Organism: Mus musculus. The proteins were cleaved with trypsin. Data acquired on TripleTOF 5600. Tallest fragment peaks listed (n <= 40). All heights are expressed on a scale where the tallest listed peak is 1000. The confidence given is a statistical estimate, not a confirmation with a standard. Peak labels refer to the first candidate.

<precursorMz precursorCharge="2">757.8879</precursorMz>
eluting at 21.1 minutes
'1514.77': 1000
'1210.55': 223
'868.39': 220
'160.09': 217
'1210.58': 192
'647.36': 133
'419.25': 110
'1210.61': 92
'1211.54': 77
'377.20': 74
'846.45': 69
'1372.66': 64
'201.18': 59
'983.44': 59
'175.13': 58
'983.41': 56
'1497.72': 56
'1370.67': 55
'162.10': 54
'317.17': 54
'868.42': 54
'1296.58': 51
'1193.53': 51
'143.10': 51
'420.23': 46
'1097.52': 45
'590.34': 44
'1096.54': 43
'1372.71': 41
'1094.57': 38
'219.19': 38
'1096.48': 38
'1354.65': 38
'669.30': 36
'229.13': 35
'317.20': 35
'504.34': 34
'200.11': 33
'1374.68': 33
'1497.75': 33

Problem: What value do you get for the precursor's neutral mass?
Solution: Neutral mass = 2 × (m/z − 1.00728) = 1513.761 Da.

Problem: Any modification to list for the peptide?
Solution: Yes. Modification entry: an iTRAQ 8-plex tag on the N-terminus.

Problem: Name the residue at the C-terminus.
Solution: Residue: arginine (R).

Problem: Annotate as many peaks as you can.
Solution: 868.39 y7 | 647.36 b3 | 419.25 b1 | 377.20 y3 | 846.45 b5 | 983.41 y8 | 1096.48 y9 | 669.30 y5 | 229.13 y2-NH3 | 504.34 a2

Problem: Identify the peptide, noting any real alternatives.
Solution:
1. [iTRAQ8plex]-NLDAQYEMAR | high